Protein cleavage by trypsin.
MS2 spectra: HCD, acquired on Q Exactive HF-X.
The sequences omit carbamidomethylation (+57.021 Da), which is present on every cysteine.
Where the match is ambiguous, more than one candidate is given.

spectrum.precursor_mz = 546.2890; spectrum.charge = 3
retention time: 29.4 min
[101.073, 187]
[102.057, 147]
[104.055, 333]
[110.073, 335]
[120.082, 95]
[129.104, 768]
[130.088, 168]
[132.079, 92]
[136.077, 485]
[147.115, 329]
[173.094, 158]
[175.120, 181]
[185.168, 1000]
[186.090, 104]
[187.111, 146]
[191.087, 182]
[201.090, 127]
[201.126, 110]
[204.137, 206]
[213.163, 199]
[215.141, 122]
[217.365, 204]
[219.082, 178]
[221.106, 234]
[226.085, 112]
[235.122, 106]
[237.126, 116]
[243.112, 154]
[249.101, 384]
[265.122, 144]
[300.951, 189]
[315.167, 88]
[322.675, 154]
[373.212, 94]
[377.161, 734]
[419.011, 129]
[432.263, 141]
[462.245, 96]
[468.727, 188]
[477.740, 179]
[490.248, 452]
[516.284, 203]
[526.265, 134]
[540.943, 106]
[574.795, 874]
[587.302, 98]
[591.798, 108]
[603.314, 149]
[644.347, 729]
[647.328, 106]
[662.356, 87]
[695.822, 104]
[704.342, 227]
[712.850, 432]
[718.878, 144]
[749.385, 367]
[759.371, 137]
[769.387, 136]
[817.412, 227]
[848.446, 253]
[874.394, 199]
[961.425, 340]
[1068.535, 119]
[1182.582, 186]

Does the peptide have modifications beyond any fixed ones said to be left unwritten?
No modifications to list.

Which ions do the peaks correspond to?
Imm-Q	101.07
Imm-E	102.06
y1-H2O	129.10
y1-NH3	130.09
Imm-Y	136.08
y1	147.12
a2	185.17
b2	213.16
y5-H2O^2	322.68
y4-NH3	516.28
y9-NH3^2	526.27
y10^2	591.80
y5-H2O	644.35
y5	662.36
y12-NH3^2	704.34
y12^2	712.85
y6	749.39
y13^2	769.39
y7	848.45
y9	1068.54
y10	1182.58

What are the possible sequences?
1. VINQNGYVSEETRK: very high
Likely co-fragmented peptide: MSDDPDSAVR (2+), giving y1 175.12, b2 219.08, y4 432.26, y7 759.37, y8 874.39, y9 961.43